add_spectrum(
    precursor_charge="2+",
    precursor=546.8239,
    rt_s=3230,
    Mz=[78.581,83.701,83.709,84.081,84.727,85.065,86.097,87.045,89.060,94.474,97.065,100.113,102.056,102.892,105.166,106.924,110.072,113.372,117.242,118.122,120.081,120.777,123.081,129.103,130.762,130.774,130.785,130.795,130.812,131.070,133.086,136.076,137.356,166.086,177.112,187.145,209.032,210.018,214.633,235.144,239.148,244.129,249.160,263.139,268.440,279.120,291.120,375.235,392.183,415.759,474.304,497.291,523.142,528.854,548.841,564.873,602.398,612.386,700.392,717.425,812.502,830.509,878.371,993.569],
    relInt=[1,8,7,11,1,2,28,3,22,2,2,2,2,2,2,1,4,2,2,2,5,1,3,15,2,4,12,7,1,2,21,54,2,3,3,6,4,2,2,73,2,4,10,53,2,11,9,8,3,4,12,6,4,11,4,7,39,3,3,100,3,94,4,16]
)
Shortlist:
  VYIDKVRSL [very strong, 99%]
Formula: C50H85N13O14
Share of listed intensity explained: 69%
Peak identities: 375.235 = y3, 474.304 = y4, 602.398 = y5, 717.425 = y6, 830.509 = y7, 415.759 = y7 2+, 993.569 = y8, 497.291 = y8 2+, 263.139 = b2, 812.502 = y7-H2O, 235.144 = a2, 244.129 = int(DK), 392.183 = int(YID), 84.081 = imm(K-NH3), 86.097 = imm(L/I), 136.076 = imm(Y)

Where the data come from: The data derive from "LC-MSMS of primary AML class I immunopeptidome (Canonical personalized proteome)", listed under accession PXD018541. The origin of the sample is Homo sapiens. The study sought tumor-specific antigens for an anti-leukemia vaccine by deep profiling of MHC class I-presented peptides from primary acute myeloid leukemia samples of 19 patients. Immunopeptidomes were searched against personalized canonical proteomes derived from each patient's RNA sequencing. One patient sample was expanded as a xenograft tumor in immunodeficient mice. Sample details: material: leukemic blasts; clinical group: acute myeloid leukemia; extract: MHC class I peptides. Enzyme field: none; sample not digested. Source instrument: Q Exactive HF.